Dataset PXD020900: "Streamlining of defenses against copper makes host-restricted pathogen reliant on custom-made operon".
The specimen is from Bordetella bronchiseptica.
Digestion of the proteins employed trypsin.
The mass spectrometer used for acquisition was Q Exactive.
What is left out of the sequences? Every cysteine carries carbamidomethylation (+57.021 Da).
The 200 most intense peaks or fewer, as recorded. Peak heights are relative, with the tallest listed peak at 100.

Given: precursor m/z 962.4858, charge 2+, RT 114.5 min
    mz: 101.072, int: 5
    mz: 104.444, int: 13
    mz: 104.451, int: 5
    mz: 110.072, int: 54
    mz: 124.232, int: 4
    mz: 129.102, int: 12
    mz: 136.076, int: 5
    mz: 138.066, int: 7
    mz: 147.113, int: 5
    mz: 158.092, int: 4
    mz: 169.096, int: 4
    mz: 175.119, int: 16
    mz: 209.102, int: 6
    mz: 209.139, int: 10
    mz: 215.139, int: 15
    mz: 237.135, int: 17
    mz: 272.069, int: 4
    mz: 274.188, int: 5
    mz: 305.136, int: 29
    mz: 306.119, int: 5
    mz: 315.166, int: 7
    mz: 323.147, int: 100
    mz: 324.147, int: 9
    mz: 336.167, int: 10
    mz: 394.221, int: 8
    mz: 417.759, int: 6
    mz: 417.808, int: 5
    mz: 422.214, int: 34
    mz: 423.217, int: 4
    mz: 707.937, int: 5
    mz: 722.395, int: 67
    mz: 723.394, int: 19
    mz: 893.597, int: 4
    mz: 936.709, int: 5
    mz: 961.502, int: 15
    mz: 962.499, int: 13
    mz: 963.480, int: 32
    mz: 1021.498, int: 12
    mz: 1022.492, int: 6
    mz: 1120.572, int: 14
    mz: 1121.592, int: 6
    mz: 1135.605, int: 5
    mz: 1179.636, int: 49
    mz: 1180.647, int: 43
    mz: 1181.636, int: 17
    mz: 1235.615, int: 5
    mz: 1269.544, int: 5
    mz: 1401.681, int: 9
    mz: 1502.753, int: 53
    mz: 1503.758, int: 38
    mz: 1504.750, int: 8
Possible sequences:
- NAHVPAVDVPSDPHELAR: 90%
Modified residues: none | Chemical formula: C83H130N26O27 | Monoisotopic mass: 1922.9599 Da | Mass error: -1.5 ppm | Explained intensity: 62% | Protein match: Phenylacetic acid degradation protein PaaD (paaD, A0ABR4RA10)
Interpreted peaks:
* 175.12 = y1+ +R
* 722.40 = y6+
* 1021.50 = y9+ +PSD
* 1120.57 = y10+ +V
* 1235.62 = y11+ +D
* 1502.75 = y14+ +PAV
* 323.15 = b3+ +NAH
* 422.21 = b4+ +V
* 305.14 = b3-H2O+
* 306.12 = b3-NH3+
* 158.09 = a2+
* 394.22 = a4+
* 169.10 = internal PA
* 209.10 = internal AH
* 209.14 = internal HV-CO
* 237.14 = internal HV
* 110.07 = imm(H)
* 324.15 = b3+ 13C
* 423.22 = b4+ 13C
* 723.39 = y6+ 13C
* 1022.49 = y9+ 13C
* 1503.76 = y14+ 13C
* 1504.75 = y14+ 13C2